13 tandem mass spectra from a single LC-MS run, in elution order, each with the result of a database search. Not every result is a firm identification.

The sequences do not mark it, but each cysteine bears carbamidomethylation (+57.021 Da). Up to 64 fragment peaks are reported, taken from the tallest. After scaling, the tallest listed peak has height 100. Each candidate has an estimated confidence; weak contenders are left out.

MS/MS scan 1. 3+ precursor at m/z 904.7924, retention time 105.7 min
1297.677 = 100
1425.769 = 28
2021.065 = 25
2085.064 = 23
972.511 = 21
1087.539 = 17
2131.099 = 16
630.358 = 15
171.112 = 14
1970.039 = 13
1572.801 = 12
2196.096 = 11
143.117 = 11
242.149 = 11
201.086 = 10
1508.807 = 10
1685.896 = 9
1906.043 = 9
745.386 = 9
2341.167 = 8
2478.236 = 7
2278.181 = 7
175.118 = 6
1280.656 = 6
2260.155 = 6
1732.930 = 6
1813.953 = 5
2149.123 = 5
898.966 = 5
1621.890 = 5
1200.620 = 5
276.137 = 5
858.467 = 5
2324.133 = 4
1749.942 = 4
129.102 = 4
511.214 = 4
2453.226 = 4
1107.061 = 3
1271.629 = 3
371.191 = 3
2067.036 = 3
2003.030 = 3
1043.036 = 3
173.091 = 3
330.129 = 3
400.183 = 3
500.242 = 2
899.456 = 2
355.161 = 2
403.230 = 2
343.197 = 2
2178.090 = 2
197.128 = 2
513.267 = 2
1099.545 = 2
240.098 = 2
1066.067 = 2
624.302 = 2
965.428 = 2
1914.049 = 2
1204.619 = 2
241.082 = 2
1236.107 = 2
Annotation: a2 (143.117), b2 (171.112), int. AE-28 (173.091), y1 (175.118), int. AE (201.086), b3 (242.149), int. M[Oxidation]K (276.137), int. AEE (330.129), a4 (343.197), b4 (371.191), int. QN[Deamidated]GV (400.183), y3 (403.230), b5 (500.242), y5 (630.358), y6 (745.386), y7 (858.467), y15-17^2+ (898.966), y8 (972.511), y18^2+ (1043.036), y9 (1087.539), y19^2+ (1107.061), y10 (1200.620), y21^2+ (1236.107), y22^2+ (1271.629), y11-17 (1280.656), y11 (1297.677), y12 (1425.769), y13-64 (1508.807), y13 (1572.801), y14-64 (1621.890), y14 (1685.896), y15-64 (1749.942), y15 (1813.953), y17-64 (1906.043), y17 (1970.039), y18-64 (2021.065), y18-18 (2067.036), y18 (2085.064), y19-64 (2149.123), y19-17 (2196.096), y20-64 (2278.181), y20-18 (2324.133), y21-18 (2453.226), y22-64 (2478.236)
Best candidate: GLAEEQN[Deamidated]GVQLM[Oxidation]KPIDNLDNLLDR
Probability correct: 0.95
Calculated monoisotopic mass: 2711.3436 Da
Precursor error: +4.3 ppm
Intensity explained: 86%
Protein: Fructose-bisphosphate aldolase class 1 (fda, A0A0D3QAU1)

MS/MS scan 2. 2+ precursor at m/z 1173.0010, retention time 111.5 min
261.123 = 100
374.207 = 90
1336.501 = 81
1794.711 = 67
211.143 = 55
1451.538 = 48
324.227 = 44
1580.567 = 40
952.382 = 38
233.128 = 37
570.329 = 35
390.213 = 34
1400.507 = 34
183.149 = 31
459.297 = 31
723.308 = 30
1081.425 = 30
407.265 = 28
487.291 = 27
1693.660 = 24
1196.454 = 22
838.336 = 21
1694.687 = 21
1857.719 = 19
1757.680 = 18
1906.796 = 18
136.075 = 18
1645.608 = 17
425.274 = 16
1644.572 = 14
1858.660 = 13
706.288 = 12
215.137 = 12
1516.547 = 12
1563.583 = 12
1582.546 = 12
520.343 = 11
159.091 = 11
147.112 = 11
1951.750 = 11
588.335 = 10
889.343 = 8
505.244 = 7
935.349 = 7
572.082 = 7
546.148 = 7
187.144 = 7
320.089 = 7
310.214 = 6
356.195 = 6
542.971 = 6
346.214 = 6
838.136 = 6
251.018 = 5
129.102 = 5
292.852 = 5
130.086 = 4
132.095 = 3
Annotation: y1-18 (129.102), y1-17 (130.086), imm. Y (136.075), y1 (147.112), imm. W (159.091), int. PI-28 (183.149), int. IT-28 (187.144), int. PI (211.143), int. IT (215.137), a2 (233.128), b2 (261.123), int. DGM[Oxidation] (320.089), int. PII (324.227), a3 (346.214), b3-18 (356.195), b3 (374.207), y3 (390.213), int. PIIT (425.274), a4 (459.297), b4 (487.291), y4 (505.244), b5-18 (570.329), b5 (588.335), y5-17 (706.288), y5 (723.308), y6 (838.336), y7-17 (935.349), y7 (952.382), y8 (1081.425), y9 (1196.454), y11-64 (1336.501), y11 (1400.507), y12-64 (1451.538), y13-64 (1580.567), y13 (1644.572), y14-64 (1693.660), y15-64 (1794.711)
Best candidate: YPIITIEDGM[Oxidation]DENDW[Dioxidation]DGWK
Probability correct: 0.90
Calculated monoisotopic mass: 2343.9842 Da
Precursor error: +1.4 ppm
Intensity explained: 81%

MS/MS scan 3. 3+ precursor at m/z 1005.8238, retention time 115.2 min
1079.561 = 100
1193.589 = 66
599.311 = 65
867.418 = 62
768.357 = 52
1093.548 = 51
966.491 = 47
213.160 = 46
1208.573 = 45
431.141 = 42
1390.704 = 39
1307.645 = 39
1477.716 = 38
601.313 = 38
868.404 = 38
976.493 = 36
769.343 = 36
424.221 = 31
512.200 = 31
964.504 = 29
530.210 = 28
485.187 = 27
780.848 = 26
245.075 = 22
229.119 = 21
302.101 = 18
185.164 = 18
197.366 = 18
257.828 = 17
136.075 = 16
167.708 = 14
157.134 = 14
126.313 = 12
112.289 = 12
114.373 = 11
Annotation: imm. Y (136.075), int. VL-28 (185.164), int. VL (213.160), int. EV (229.119), int. DE (245.075), b3 (302.101), y4 (424.221), b4 (431.141), b5-18 (512.200), b5 (530.210), y7 (768.357), y8 (867.418), y9 (966.491), y10 (1079.561), y23^2+ (1193.589)
Best candidate: EGDEVVGLDVAHANSVDEVLVVTENGYGK via the M+1 peak
Probability correct: 0.85
Calculated monoisotopic mass: 3013.4516 Da
Intensity explained: 50%

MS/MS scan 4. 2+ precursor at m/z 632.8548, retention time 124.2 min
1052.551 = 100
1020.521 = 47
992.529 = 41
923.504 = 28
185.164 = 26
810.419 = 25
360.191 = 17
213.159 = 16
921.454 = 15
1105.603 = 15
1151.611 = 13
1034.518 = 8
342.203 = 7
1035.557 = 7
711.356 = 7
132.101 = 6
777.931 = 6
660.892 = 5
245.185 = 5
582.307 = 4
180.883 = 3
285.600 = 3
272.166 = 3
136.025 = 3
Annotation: y1 (132.101), a2 (185.164), b2 (213.159), y2 (245.185), b3 (342.203), y5 (582.307), y6 (711.356), y7 (810.419), b8 (921.454), y8 (923.504), a9 (992.529), b9 (1020.521), y9 (1052.551), y10 (1151.611)
Best candidate: IVEIVEESVII + a sodium ion in place of a proton (+21.982 Da) (site open)
Probability correct: 0.45
Next best: LVEIVEESVII + a sodium ion in place of a proton (+21.982 Da) (site open) (confidence 0.45)
Leucine and isoleucine cannot be told apart here.

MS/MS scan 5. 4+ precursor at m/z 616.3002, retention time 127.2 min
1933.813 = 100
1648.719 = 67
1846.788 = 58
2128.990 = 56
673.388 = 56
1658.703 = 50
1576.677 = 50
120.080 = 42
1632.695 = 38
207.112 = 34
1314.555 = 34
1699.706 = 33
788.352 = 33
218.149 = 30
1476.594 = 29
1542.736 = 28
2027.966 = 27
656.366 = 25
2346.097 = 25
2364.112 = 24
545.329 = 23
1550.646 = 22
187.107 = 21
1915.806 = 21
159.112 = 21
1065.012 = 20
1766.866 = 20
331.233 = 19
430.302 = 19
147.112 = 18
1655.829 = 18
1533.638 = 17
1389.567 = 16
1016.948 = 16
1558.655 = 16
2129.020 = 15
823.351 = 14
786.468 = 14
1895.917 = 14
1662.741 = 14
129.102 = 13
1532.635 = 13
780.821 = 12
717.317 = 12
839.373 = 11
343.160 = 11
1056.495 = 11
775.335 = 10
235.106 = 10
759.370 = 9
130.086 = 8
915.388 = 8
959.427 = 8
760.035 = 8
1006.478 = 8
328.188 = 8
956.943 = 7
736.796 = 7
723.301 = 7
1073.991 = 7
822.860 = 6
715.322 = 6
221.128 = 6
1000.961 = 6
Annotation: imm. F (120.080), y1-18 (129.102), y1-17 (130.086), y1 (147.112), a2 (159.112), b2 (187.107), int. SF-28 (207.112), y2 (218.149), int. SF (235.106), y6-18^2+ (328.188), y3 (331.233), int. QDV (343.160), y4 (430.302), y5 (545.329), y6-17 (656.366), y6 (673.388), y12^2+ (715.322), y7 (786.468), y18-17^2+ (1056.495), y18^2+ (1065.012), b11 (1314.555), y13 (1542.736), b13-17 (1558.655), y14 (1655.829), b14-18 (1658.703), y15-17 (1766.866), y16-17 (1895.917), y17 (2027.966), y18 (2129.020), y20-17 (2346.097)
Best candidate: VSFTDEQLIENFNTLQDVLAK and a calcium ion in place of two protons (+37.947 Da), position not fixed by the fragments
Probability correct: 0.90
Protein: Large ribosomal subunit protein uL1 (rplA, P66091)

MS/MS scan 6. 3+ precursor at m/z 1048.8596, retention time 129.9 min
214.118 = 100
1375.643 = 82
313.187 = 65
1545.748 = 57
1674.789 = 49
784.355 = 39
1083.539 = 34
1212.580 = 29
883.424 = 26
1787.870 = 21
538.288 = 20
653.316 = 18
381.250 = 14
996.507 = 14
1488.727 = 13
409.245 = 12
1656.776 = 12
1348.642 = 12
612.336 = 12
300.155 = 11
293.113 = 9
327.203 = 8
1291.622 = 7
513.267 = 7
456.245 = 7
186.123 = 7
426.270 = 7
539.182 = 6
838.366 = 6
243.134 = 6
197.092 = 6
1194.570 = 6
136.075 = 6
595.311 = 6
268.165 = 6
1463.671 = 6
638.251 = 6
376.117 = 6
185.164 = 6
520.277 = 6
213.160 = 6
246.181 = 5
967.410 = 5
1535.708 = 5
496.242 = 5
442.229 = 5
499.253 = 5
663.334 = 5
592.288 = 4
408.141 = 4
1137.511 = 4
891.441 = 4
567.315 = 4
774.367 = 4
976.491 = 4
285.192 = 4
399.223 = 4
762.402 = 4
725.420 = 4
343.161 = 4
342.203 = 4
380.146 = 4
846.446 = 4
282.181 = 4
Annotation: b4 (381.250), y9^2+ (496.242)
Best candidate: PIVAVGDVVEFNEILADGPSMELGEM[Oxidation]ALGR
Probability correct: 0.25
Next best: PIVAVGDVVEYNEILADGPSMELGEMALGR (confidence 0.10)
Another sequence also explains some of the peaks.

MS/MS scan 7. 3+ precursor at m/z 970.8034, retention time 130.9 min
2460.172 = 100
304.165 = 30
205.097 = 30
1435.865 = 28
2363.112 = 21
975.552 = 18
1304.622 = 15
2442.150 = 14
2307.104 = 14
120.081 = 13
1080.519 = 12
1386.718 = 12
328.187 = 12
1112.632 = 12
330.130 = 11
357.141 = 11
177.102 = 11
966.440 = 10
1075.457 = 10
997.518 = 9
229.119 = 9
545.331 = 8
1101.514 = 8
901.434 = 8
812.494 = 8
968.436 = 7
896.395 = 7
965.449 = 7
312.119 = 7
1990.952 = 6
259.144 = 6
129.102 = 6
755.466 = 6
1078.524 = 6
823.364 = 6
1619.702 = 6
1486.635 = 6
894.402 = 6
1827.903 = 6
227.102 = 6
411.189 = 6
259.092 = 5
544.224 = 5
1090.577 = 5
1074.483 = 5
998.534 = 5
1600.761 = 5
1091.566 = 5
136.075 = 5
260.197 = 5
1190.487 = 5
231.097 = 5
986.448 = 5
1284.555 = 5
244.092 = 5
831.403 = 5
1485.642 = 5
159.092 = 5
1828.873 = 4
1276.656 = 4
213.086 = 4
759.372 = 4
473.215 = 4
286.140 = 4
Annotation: no assignments
Best candidate: none found

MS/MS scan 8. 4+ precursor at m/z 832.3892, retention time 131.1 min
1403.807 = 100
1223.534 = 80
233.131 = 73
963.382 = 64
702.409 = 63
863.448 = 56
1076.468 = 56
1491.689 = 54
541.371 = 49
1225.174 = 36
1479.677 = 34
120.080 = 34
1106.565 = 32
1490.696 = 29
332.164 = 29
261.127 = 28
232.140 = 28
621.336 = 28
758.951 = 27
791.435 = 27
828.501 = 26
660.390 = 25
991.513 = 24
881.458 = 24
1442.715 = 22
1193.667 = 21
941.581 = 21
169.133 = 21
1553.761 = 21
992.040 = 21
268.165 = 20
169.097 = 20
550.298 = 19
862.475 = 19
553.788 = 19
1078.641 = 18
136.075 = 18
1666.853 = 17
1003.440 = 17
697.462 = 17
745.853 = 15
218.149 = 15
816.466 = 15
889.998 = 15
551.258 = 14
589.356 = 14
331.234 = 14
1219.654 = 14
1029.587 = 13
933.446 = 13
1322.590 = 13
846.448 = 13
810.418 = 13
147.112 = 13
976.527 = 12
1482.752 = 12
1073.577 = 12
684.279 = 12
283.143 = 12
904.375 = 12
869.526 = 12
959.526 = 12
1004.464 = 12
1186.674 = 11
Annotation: imm. F (120.080), imm. Y (136.075), y1 (147.112), a2 (283.143), y5 (589.356), y6 (660.390), y7 (791.435), y8 (862.475), y9 (991.513), b11-18 (1223.534)
Best candidate: YFDGELPAYQGPLHELDEEMEAMALETVK via the M+1 peak
Probability correct: 0.60

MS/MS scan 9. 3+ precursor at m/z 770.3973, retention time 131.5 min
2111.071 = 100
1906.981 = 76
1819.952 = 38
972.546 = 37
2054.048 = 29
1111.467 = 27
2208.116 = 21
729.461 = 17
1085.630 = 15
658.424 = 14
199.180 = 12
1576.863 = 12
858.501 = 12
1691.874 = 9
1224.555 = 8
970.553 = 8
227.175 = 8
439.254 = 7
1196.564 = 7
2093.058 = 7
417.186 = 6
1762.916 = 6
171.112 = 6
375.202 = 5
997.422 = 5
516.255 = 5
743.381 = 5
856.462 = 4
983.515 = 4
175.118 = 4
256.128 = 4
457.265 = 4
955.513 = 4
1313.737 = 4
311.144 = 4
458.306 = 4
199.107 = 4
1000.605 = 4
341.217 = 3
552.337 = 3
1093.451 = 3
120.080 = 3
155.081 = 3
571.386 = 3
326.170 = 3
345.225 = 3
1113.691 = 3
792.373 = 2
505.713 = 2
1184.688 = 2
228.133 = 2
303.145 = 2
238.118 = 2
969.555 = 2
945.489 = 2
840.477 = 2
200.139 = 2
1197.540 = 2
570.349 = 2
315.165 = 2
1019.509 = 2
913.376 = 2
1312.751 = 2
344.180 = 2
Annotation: imm. F (120.080), int. PG (155.081), a2 (171.112), y1 (175.118), b2 (199.107), int. LL-28 (199.180), int. LL (227.175), a3 (228.133), b3-18 (238.118), b3 (256.128), int. NLL (341.217), y3 (345.225), y4 (458.306), y5 (571.386), y6 (658.424), y7 (729.461), y8 (858.501), y18-17^2+ (945.489), y9-17 (955.513), y9 (972.546), b10 (997.422), y10 (1085.630), b11-18 (1093.451), b11 (1111.467), b12 (1224.555), y12 (1312.751), y15 (1691.874), y16 (1762.916), y17 (1819.952), y18 (1906.981), y19 (2054.048), y20-18 (2093.058), y20 (2111.071), y21 (2208.116)
Best candidate: TPGFSGADLENLLNEASLIAVR with a sodium ion in place of a proton (+21.982 Da); the site is not settled
Probability correct: 0.90

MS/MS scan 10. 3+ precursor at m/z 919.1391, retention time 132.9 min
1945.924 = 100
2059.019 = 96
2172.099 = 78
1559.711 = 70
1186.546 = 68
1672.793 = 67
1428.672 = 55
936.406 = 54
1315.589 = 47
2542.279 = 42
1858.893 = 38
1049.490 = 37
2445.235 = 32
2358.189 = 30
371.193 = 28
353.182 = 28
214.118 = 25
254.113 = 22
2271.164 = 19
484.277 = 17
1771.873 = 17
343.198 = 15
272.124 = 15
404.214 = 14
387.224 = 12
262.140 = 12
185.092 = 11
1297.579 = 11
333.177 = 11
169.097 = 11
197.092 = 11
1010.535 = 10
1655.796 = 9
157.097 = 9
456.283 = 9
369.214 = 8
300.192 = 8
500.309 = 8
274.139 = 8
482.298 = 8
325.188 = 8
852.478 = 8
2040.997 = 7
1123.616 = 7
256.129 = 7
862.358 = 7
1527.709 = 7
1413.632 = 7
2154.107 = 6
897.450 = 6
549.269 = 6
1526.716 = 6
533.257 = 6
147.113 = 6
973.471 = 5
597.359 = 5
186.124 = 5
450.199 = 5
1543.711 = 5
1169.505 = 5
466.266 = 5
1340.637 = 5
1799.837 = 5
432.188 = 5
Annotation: y1 (147.113), int. PS-28 (157.097), int. PS (185.092), a2 (186.124), b2-17 (197.092), b2 (214.118), int. PSS-18 (254.113), int. SSV-18 (256.129), y2 (262.140), int. PSS (272.124), int. SSV (274.139), int. SVI (300.192), y3 (333.177), int. PSSV (371.193), int. SSVI (387.224), y4 (404.214), int. PSSVI (484.277), y5 (533.257), int. PSSVIL (597.359), y7-17 (862.358), y8 (936.406), y17^2+ (973.471), y9 (1049.490), y10 (1186.546), y11-18 (1297.579), y11 (1315.589), y12 (1428.672), y13 (1559.711), y14 (1672.793), y15 (1771.873), y16 (1858.893), y17 (1945.924), y18-18 (2040.997), y18 (2059.019), y19-18 (2154.107), y19 (2172.099), y20 (2271.164), y21 (2358.189), y22 (2445.235), y23 (2542.279)
Best candidate: VNPSSVILSSVLMLEHLGW[Dioxidation]QEAADK
Probability correct: 0.85
Calculated monoisotopic mass: 2754.3898 Da
Precursor error: +2.0 ppm
Intensity explained: 85%
Protein: Isocitrate dehydrogenase [NADP] (icd, P65099)

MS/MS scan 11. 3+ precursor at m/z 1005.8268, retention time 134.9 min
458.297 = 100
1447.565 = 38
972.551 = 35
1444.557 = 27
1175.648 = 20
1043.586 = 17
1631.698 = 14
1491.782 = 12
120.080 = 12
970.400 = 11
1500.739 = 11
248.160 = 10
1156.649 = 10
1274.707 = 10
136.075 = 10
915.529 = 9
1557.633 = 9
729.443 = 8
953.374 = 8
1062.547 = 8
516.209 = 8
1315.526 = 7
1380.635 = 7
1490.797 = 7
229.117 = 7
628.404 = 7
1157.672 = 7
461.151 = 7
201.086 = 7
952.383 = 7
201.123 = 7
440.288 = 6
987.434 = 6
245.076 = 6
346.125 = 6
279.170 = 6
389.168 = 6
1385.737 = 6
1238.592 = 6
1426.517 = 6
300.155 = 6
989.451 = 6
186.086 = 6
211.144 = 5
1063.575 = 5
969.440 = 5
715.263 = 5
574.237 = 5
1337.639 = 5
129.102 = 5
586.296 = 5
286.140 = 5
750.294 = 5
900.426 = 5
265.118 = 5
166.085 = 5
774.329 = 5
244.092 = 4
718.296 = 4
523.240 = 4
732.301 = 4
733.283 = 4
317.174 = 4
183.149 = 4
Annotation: y1-18 (129.102), int. IP-28 (183.149), b2 (186.086), int. AE (201.086), int. SL (201.123), int. IP (211.144), int. DI (229.117), int. ED (245.076), y2 (248.160), int. DIA (300.155), int. SEE (346.125), y4-18 (440.288), y4 (458.297), int. SEED (461.151), y6 (628.404), y7 (729.443), y8 (915.529), b10-17 (970.400), y9 (972.551), y10 (1043.586), b14 (1447.565), b16 (1631.698)
Best candidate: NAQN[Ammonia-loss]GMSTSLSEEDIAEVIAGWTGIPLTK
Probability correct: 0.25
Next best: NAQ[Ammonia-loss]NGMSTSLSEEDIAEVIAGWTGIPLTK (confidence 0.10); N[Ammonia-loss]AQNGMSTSLSEEDIAEVIAGWTGIPLTK (confidence 0.05)
The doubt is over which residue is modified.

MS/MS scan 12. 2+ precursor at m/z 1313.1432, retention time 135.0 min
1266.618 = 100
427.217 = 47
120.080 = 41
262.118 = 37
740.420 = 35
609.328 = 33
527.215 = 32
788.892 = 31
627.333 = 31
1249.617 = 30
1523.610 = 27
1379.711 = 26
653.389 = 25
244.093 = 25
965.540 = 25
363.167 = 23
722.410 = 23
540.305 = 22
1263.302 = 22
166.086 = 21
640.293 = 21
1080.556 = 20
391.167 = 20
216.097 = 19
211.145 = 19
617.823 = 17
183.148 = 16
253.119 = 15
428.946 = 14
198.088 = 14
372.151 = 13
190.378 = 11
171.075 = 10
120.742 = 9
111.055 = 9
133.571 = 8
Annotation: imm. F (120.080), y1 (166.086), a2 (183.148), int. NT-18 (198.088), b2 (211.145), int. NT (216.097), int. QD (244.093), y2 (253.119), int. FN (262.118), y3-18 (363.167), int. NEQ (372.151), int. PLTD (427.217), int. PQDGE (527.215), b5 (540.305), int. PLTDLS (627.333), int. PQDGEL (640.293), b6 (653.389), b7-18 (722.410), b7 (740.420), b9 (965.540), b10 (1080.556), b12 (1266.618), b13 (1379.711)
Best candidate: IPLTDLSPQDGELNTFIFNEQSF
Probability correct: 0.90
Calculated monoisotopic mass: 2624.2646 Da
Precursor error: +2.8 ppm
Intensity explained: 73%
Protein: Putative lipid kinase SAV0726 (SAV0726, Q99VP7)
Cleavage: one end was not made by the enzyme

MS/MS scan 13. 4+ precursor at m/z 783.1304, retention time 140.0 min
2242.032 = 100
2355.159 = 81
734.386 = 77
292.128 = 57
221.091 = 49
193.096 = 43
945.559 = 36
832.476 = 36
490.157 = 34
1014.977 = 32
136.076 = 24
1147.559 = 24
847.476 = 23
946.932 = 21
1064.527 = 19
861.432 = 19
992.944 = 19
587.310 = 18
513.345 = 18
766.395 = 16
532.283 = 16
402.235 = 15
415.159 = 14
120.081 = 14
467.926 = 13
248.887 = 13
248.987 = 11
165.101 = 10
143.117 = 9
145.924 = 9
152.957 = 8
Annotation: imm. F (120.081), imm. Y (136.076), a2 (193.096), b2 (221.091), b3 (292.128), y4 (402.235), y6 (587.310), y7 (734.386), y8 (847.476), y19^2+ (1014.977), y20^2+ (1064.527), y11 (1147.559), y21 (2242.032), y22 (2355.159)
Best candidate: GYAVGGGNVLNVVCDLTIAADNAIFGQTGPK + a calcium ion in place of two protons (+37.947 Da) (site open)
Probability correct: 0.40

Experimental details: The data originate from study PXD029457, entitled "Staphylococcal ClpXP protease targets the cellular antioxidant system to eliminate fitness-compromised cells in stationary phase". Sampled organism(s): Staphylococcus aureus. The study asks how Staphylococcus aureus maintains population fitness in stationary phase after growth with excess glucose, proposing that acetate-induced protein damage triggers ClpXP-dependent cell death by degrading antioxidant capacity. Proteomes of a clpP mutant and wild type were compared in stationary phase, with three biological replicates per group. 100 µg protein reduced (DTT), alkylated (iodoacetamide), trypsin digested, C18 cleaned; 500 ng on 50 cm PepMap C18 nanoLC, 155 min gradient; Orbitrap Fusion Lumos DDA, HCD, MS1 120k, MS2 30k. Proteins were digested with trypsin. Instrument | Orbitrap Fusion Lumos.